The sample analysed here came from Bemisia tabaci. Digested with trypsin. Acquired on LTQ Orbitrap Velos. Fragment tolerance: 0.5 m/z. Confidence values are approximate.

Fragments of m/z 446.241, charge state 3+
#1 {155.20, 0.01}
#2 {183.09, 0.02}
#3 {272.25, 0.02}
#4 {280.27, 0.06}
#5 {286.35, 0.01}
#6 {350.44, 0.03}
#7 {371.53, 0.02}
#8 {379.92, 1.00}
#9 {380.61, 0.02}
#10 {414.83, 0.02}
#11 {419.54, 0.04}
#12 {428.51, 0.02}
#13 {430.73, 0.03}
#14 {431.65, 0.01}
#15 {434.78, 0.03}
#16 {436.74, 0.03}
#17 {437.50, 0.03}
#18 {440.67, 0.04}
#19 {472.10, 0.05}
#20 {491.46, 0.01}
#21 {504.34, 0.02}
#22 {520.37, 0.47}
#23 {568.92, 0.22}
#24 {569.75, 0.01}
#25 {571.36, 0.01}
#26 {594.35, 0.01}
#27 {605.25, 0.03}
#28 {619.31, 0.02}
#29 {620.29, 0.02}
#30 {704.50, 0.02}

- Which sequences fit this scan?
  EAPPNEKPEVVK, confident, 99%

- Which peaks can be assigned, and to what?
  y6²⁺ at 350.44, y8²⁺ at 472.10, y9²⁺ at 520.37, y10²⁺ at 568.92, y10³⁺ at 379.92, b3-H2O at 280.27

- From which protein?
  40S ribosomal protein S15 (BEMITA_LOCUS636, A0A9N9ZZP3), residues 68 to 79.

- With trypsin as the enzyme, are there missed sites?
  No.

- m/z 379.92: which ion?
  At m/z 379.92: y10³⁺, corresponding to the last 10 residues (PPNEKPEVVK), charge 3+.

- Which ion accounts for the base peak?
  The peak at m/z 379.92 is y10³⁺: the last 10 residues (PPNEKPEVVK), charge 3+.